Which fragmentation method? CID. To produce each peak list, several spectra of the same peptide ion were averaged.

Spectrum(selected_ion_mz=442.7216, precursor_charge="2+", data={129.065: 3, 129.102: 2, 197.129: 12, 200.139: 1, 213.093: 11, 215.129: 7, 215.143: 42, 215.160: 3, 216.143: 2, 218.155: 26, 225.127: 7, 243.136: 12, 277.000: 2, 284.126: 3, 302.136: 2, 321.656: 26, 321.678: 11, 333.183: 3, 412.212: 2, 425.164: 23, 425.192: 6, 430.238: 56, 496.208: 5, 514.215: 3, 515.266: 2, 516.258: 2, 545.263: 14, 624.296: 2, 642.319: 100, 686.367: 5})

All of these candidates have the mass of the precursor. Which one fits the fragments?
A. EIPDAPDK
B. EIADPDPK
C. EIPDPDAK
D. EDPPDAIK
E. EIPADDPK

The answer is C, EIPDPDAK.

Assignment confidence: high
Fragment assignments: 642.319 y6, 430.238 y4, 215.143 a2, 218.155 y2, 321.656 y6^2+, 545.263 y5, 243.136 b2, 213.093 internal PD, 225.127 b2-18, 496.208 internal PDPDA, 333.183 y3, 284.126 internal PDA, 216.143 a2 iso1, 412.212 y4-18, 624.296 y6-18, 129.102 y1-18, 200.139 y2-18